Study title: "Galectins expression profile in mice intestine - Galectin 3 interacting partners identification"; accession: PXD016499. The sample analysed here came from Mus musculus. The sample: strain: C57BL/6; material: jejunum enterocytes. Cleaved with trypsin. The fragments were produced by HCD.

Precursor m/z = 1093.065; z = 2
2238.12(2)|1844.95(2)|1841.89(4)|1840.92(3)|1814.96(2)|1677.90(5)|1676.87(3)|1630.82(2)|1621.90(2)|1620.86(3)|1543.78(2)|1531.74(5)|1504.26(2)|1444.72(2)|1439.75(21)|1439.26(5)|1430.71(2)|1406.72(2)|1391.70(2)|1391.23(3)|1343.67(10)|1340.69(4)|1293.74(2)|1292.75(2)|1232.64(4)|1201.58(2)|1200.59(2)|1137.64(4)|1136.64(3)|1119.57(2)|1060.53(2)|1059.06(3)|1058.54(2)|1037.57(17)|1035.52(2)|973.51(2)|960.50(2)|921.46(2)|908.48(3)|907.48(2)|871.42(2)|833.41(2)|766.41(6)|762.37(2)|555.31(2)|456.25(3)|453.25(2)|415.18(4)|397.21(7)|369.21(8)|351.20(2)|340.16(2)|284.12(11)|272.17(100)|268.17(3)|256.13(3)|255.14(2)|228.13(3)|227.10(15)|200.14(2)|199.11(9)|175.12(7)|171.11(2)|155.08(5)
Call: NIIDVVSTPWTVESGGNQLR
Est. probability: 90%
Formula: C95H153N27O32
Intensity explained: 11%
Species: Mus musculus
Precursor neutral mass: 2184.115 Da
Fragment ions:
2238.12(2) ?|1844.95(2) ?|1841.89(4) ?|1840.92(3) ?|1814.96(2) ?|1677.90(5) ?|1676.87(3) ?|1630.82(2) y(15)|1621.90(2) ?|1620.86(3) ?|1543.78(2) ?|1531.74(5) y(14)|1504.26(2) ?|1444.72(2) y(13)|1439.75(21) ?|1439.26(5) ?|1430.71(2) ?|1406.72(2) ?|1391.70(2) ?|1391.23(3) ?|1343.67(10) y(12)|1340.69(4) ?|1293.74(2) ?|1292.75(2) ?|1232.64(4) ?|1201.58(2) ?|1200.59(2) ?|1137.64(4) ?|1136.64(3) ?|1119.57(2) ?|1060.53(2) y(10)|1059.06(3) ?|1058.54(2) ?|1037.57(17) ?|1035.52(2) ?|973.51(2) ?|960.50(2) ?|921.46(2) ?|908.48(3) ?|907.48(2) ?|871.42(2) ?|833.41(2) ?|766.41(6) ?|762.37(2) ?|555.31(2) b(5)|456.25(3) b(4)|453.25(2) ?|415.18(4) ?|397.21(7) ?|369.21(8) ?|351.20(2) ?|340.16(2) ?|284.12(11) ?|272.17(100) ?|268.17(3) ?|256.13(3) ?|255.14(2) ?|228.13(3) b(2)|227.10(15) ?|200.14(2) a(2)|199.11(9) ?|175.12(7) y(1)|171.11(2) ?|155.08(5) ?